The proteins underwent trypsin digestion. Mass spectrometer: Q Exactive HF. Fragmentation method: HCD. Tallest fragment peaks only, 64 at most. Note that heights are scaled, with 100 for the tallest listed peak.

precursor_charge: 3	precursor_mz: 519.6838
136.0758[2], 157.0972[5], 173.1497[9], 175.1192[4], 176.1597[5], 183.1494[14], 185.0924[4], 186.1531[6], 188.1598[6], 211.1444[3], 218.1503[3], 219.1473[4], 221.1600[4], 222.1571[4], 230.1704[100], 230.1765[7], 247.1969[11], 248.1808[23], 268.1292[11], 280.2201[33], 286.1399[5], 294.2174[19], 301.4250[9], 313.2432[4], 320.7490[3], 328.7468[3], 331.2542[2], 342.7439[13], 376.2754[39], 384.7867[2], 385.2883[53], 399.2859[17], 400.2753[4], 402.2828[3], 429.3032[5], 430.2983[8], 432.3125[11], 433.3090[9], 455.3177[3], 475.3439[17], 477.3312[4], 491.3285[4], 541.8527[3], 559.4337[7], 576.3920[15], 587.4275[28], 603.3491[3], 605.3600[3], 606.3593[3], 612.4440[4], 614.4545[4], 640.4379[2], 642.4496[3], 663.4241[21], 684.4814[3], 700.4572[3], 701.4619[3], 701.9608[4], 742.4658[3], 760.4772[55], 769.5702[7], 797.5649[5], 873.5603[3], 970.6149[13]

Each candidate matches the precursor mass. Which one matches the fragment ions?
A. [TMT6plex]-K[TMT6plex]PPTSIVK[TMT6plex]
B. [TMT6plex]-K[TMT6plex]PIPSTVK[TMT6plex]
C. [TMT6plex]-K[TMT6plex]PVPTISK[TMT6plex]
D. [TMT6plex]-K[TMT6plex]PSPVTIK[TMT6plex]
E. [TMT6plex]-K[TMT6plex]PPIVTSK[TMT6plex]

Option B.

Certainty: confident
Assigned peaks:
230.1704,whole tag
760.4772,y5
376.2754,y1
587.4275,b1
663.4241,y4
294.2174,b1++
475.3439,y2
399.2859,b3++
576.3920,y3
970.6149,y7
342.7439,b2++
268.1292,int. PST-H2O
559.4337,a1
769.5702,a3
797.5649,b3
286.1399,int. PST
491.3285,b5++
541.8527,b6++
873.5603,y6
684.4814,b2
742.4658,y5-H2O